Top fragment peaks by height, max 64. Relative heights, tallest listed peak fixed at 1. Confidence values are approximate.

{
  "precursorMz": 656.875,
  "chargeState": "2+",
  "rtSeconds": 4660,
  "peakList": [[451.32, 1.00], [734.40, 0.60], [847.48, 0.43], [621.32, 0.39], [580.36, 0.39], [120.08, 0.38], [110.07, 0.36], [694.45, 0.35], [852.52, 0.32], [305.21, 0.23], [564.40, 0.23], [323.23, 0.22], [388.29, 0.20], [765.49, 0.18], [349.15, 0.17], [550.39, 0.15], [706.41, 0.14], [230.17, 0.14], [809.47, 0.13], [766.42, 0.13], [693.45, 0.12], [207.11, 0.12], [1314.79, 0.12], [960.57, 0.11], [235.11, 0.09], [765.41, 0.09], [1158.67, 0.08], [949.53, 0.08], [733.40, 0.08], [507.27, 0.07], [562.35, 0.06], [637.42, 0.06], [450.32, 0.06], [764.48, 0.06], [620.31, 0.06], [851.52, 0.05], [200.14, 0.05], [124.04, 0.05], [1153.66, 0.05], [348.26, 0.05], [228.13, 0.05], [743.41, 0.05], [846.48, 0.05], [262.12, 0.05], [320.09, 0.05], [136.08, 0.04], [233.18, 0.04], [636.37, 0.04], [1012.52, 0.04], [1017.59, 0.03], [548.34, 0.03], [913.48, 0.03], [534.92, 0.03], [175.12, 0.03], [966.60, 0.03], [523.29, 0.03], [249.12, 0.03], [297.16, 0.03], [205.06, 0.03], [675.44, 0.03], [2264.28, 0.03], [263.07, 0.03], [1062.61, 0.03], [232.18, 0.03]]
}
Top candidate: SFNLSALEK[+304.2071] - 0.99
PTMs: a TMTpro tag on K9
Elemental formula: C53[13C]7H98N12[15N]2O18
Calculated monoisotopic mass: 1311.7359 Da
Intensity explained: 32%
Observed mass: 1311.735 Da
Ions assigned:
ion	m/z
Imm-F	120.08
a2	207.11
b2	235.11
intact tag	305.21
b3	349.15
y1	451.32
y2-H2O	562.35
y2	580.36
y3-H2O	675.44
y3	693.45
y4	764.48
y5	851.52

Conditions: Sample origin: Rattus norvegicus. Digestion: trypsin. Instrument of acquisition: Q Exactive HF.